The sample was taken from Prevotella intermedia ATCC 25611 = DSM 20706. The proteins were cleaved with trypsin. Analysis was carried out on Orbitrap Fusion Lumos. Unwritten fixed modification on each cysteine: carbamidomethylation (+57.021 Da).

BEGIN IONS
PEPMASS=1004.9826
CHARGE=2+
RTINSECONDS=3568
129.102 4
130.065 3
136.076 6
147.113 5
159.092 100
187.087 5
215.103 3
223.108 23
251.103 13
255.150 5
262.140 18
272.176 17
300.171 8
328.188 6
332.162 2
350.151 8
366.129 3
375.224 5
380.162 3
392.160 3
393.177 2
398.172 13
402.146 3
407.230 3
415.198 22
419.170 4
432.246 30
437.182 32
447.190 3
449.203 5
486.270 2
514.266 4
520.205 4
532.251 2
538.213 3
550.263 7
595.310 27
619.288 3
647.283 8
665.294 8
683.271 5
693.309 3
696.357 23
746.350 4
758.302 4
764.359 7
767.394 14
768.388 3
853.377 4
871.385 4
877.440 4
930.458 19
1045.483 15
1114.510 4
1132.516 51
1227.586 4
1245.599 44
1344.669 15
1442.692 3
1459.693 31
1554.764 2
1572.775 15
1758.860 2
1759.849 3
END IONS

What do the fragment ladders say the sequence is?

The precursor's neutral mass is 2007.951 Da, given m/z 1004.9826 and charge 2+.

Stepping through the y ions from the C-terminus, beginning from water plus a proton (19.018):
y1 147.113: +128.095 = K
y2 262.140: +115.027 = D
y3 375.224: +113.084 = L/I
y4 432.246: +57.022 = G
y5 595.310: +163.064 = Y
y6 696.357: +101.047 = T
y7 767.394: +71.037 = A
y8 930.458: +163.064 = Y
y9 1045.483: +115.025 = D
y10 1132.516: +87.033 = S
y11 1245.599: +113.083 = L/I
y12 1344.669: +99.070 = V
y13 1459.693: +115.024 = D
y14 1572.775: +113.082 = L/I
y15 1758.860: +186.085 = W
Remainder from the last y ion to MH+: 250.10 = a gap (could be S + Y, in either order)

Here is the b series, read from the N-terminus and starting from a proton (1.007):
b2 251.103: +250.096 = a gap (could be S + Y, in either order)
b3 437.182: +186.079 = W
b4 550.263: +113.081 = L/I
b5 665.294: +115.031 = D
b6 764.359: +99.065 = V
b7 877.440: +113.081 = L/I

Together the steps give <gap 250.096>WLDVLSDYATYGLDK, with each open stretch written as its mass. I and L are not distinguished.

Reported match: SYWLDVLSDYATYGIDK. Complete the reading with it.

Gap 250.096 -> SY (250.095)
The peptide's calculated mass is 2007.947 Da.

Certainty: high
Peak identities: 147.113 -> y(1), 262.140 -> y(2), 375.224 -> y(3), 432.246 -> y(4), 595.310 -> y(5), 696.357 -> y(6), 767.394 -> y(7), 930.458 -> y(8), 1045.483 -> y(9), 1132.516 -> y(10), 1245.599 -> y(11), 1344.669 -> y(12), 1459.693 -> y(13), 1572.775 -> y(14), 1758.860 -> y(15), 251.103 -> b(2), 437.182 -> b(3), 550.263 -> b(4), 665.294 -> b(5), 764.359 -> b(6), 877.440 -> b(7), 129.102 -> y(1)-H2O, 1114.510 -> y(10)-H2O, 1227.586 -> y(11)-H2O, 1554.764 -> y(14)-H2O, 419.170 -> b(3)-H2O, 532.251 -> b(4)-H2O, 647.283 -> b(5)-H2O, 746.350 -> b(6)-H2O, 223.108 -> a(2), 215.103 -> internal-DV, 272.176 -> internal-WL-CO, 300.171 -> internal-WL, 328.188 -> internal-LDV, 350.151 -> internal-YW, 366.129 -> internal-SDY, 393.177 -> internal-ATYG, 415.198 -> internal-WLD, 449.203 -> internal-YGID, 514.266 -> internal-WLDV, 136.076 -> imm. Y, 159.092 -> imm. W, 1759.849 -> y(15) isotope